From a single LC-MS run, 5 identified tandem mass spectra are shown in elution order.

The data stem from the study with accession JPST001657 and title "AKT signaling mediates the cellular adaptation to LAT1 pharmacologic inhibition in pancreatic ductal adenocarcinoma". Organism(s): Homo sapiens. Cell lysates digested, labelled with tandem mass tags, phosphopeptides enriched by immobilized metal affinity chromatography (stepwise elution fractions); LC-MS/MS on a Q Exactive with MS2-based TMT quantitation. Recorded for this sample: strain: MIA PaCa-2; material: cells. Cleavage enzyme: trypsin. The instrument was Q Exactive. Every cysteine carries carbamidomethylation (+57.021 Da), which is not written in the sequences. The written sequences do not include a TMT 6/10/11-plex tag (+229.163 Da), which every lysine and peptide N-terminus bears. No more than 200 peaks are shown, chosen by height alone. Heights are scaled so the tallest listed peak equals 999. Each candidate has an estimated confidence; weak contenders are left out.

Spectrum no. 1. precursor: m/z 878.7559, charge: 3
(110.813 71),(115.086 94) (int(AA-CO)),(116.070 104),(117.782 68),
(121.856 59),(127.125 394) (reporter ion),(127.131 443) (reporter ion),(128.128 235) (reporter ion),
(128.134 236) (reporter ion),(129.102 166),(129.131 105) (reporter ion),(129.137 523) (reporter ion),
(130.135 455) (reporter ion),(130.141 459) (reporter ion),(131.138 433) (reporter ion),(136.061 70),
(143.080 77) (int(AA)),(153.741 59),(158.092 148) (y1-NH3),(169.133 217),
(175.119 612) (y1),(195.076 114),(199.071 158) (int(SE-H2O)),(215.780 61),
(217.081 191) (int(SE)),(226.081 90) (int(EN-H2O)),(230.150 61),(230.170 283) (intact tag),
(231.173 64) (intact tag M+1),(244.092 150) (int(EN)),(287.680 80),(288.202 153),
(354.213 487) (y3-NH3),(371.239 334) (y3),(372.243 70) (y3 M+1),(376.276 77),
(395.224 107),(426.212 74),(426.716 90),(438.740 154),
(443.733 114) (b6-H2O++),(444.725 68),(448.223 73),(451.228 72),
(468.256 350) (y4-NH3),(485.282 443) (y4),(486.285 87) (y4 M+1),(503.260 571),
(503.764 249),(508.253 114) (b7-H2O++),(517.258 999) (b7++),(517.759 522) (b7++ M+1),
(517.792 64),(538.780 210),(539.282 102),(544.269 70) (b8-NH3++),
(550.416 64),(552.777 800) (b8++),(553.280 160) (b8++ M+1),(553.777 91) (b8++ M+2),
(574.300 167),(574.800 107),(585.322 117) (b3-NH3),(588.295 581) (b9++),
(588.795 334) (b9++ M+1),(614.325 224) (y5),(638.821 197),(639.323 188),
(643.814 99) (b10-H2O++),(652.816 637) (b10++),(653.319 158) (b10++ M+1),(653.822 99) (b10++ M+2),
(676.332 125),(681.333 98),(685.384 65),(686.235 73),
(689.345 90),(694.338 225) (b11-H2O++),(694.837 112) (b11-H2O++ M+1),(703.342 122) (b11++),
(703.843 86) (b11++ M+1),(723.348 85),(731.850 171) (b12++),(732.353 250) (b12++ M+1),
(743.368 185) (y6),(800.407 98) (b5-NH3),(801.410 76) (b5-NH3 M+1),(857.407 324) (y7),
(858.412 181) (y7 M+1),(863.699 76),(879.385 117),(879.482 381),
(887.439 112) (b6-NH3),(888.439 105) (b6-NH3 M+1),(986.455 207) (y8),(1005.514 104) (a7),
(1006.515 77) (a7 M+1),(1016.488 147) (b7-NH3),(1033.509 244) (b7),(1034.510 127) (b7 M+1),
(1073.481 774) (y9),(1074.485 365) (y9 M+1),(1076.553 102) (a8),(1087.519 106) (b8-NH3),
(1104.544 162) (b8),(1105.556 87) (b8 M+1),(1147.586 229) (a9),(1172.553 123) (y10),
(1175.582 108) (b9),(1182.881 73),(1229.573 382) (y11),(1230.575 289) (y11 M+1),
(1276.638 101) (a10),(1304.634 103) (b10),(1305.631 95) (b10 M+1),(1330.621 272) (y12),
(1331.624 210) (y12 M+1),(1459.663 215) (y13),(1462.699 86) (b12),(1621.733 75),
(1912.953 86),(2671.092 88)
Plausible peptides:
- SREQSSEAAETGVSENEENPVR, probability 0.99
Mods: only the fixed ones
Formula: C102[13C]4H173N32[15N]O45
Precursor mass error: +3.4 ppm
Cleavages seen: 14 of 21

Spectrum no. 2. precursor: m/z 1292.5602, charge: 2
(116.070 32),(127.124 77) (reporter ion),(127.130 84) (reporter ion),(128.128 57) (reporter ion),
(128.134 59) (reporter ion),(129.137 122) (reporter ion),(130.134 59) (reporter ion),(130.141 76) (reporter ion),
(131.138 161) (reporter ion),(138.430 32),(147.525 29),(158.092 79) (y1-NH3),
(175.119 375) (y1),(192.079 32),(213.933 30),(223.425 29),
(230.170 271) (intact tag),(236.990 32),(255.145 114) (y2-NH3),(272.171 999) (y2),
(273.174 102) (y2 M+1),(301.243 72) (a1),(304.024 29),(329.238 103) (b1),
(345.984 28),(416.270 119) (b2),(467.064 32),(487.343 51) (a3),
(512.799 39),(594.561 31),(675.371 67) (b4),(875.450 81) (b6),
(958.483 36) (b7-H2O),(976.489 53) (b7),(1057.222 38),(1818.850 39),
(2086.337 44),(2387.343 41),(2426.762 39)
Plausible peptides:
- VSVCAETYNPDEEEEDTDPR, probability 0.90
Mods: only the fixed ones
Formula: C103[13C]4H163N26[15N]O45S
Precursor mass error: -2.4 ppm
Cleavages seen: 7 of 19

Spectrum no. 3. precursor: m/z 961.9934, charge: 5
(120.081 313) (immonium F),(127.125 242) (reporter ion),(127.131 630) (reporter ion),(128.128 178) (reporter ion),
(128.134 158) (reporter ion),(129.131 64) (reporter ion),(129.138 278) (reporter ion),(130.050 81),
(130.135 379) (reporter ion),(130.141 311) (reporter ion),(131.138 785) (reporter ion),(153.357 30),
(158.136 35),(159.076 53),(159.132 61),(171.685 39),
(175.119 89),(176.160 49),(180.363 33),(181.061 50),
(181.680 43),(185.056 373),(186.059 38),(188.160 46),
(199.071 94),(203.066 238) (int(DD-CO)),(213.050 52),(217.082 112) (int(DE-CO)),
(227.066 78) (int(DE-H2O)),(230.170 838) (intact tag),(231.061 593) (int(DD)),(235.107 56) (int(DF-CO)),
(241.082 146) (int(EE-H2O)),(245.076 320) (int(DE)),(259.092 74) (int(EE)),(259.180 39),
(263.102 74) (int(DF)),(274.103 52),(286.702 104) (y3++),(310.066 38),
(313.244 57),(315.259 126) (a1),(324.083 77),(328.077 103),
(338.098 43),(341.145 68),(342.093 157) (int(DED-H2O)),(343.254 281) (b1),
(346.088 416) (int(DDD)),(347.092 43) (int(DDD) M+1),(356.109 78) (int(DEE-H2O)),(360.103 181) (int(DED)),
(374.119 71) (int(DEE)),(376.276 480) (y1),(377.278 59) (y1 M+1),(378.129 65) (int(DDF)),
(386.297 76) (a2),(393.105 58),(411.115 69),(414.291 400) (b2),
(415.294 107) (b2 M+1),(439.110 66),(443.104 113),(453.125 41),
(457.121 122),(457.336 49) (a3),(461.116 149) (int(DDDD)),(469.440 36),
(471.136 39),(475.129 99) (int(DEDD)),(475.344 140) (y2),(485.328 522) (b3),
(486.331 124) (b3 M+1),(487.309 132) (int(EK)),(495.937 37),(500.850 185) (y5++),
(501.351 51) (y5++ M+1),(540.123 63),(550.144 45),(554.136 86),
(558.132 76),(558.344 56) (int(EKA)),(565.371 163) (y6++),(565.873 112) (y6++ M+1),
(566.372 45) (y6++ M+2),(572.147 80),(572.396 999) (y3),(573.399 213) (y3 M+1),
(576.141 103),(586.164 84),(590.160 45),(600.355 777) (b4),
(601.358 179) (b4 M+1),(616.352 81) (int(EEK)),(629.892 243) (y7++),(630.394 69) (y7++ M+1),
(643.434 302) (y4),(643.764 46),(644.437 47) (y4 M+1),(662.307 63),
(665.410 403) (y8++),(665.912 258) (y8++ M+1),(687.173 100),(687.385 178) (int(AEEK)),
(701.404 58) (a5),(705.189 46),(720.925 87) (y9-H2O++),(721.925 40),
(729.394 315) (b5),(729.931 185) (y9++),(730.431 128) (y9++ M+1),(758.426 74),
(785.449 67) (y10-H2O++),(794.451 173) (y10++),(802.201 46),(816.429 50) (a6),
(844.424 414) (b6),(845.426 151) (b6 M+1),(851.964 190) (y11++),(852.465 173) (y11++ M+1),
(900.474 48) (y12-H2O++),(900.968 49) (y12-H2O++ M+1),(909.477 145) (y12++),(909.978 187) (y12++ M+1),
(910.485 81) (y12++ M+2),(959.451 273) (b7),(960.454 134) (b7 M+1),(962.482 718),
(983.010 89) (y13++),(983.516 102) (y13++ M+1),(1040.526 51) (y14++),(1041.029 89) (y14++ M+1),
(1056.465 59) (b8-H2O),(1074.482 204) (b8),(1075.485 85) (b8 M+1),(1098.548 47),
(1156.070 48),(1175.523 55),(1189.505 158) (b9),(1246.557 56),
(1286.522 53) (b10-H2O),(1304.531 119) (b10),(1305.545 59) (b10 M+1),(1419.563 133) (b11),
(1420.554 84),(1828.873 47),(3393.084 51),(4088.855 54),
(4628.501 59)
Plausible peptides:
- LAADEDDDDDDEEDDDEDDDDDDFDDEEAEEKAPVK, probability 0.99
Mods: only the fixed ones
Formula: C185[13C]12H288N41[15N]3O95
Precursor mass error: -1.4 ppm
Cleavages seen: 25 of 35

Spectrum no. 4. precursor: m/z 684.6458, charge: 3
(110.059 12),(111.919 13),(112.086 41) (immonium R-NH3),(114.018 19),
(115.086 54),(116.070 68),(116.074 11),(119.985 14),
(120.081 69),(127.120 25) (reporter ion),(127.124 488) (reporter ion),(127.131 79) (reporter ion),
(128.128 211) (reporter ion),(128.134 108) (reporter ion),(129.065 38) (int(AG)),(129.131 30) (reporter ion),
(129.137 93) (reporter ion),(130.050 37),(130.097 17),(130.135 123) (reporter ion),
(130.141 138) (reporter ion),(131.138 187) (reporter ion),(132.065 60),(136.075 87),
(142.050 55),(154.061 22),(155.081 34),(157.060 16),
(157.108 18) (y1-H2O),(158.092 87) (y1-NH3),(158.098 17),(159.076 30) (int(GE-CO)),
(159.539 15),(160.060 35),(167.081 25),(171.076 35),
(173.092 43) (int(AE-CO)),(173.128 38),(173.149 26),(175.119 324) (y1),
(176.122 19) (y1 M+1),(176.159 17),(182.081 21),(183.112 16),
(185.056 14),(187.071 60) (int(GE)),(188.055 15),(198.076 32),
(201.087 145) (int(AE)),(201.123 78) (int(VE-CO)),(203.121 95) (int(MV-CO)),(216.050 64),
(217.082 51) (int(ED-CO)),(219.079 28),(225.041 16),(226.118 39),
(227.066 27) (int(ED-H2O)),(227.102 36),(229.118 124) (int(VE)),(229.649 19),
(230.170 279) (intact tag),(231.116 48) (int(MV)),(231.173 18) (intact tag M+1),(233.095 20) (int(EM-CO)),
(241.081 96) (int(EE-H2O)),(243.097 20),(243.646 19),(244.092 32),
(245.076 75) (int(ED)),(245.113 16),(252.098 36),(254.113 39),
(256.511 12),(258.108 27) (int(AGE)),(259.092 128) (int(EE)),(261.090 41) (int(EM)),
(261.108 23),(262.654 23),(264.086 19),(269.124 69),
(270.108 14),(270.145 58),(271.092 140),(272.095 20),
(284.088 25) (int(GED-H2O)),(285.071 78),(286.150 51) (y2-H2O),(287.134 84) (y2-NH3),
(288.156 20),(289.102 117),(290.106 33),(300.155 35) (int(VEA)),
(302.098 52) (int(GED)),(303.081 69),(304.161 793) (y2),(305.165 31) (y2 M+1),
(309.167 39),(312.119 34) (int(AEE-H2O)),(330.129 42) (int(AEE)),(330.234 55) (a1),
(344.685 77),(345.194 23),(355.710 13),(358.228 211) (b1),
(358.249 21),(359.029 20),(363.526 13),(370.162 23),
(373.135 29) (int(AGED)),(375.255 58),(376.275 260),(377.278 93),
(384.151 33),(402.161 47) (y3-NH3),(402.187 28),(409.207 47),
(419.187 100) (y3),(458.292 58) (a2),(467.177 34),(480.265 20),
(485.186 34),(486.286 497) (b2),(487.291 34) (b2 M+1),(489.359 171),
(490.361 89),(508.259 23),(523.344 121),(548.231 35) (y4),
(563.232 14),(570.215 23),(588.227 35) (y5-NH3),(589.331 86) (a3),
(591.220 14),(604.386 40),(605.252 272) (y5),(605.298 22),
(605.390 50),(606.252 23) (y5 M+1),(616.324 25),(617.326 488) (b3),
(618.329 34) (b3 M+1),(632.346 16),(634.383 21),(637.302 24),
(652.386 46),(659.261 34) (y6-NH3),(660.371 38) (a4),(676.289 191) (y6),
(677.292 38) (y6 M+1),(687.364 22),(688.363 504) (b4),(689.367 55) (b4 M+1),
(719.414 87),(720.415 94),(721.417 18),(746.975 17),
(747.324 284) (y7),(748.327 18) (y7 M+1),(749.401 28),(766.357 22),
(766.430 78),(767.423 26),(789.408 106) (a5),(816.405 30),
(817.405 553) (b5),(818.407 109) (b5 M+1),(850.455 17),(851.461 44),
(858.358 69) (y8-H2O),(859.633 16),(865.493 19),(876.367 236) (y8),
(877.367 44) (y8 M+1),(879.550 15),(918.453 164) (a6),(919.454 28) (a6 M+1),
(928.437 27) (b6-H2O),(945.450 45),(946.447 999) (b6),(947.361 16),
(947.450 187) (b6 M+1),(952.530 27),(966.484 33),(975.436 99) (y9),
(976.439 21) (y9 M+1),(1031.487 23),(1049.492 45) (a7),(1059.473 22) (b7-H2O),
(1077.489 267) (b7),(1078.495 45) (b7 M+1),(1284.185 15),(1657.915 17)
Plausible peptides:
- QQMAEEMVEAAGEDER, probability 0.99
Mods: only the fixed ones
Formula: C79[13C]4H135N22[15N]O33S2
Precursor mass error: +0.8 ppm
Cleavages seen: 15 of 15

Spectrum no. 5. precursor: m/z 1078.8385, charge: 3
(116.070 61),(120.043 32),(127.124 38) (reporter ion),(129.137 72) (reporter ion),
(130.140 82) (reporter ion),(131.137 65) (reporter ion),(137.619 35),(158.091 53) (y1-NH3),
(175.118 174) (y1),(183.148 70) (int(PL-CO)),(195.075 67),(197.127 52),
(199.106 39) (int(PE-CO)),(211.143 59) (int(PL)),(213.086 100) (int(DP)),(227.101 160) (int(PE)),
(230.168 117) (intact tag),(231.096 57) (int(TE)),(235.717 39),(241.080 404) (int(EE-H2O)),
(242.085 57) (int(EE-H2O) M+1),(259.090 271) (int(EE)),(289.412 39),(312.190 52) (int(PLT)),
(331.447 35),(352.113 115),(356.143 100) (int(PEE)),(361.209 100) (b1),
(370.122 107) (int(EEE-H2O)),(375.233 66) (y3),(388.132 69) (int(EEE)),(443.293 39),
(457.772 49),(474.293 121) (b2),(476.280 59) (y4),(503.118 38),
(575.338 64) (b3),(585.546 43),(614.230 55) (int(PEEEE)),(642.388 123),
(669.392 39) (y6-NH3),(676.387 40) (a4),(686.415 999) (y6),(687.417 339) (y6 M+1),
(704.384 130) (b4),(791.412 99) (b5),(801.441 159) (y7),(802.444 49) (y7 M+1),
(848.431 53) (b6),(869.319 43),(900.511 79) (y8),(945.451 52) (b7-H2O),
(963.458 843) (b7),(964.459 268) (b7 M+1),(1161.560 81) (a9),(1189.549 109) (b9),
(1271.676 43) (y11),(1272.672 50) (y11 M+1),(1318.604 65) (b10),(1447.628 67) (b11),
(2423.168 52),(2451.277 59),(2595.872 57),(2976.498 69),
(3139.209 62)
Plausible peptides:
- MLTESGDPEEEEEEEEELVDPLTTVR, probability 0.99
Mods: only the fixed ones
Formula: C132[13C]4H217N30[15N]O57S
Precursor mass error: +2.4 ppm
Cleavages seen: 17 of 25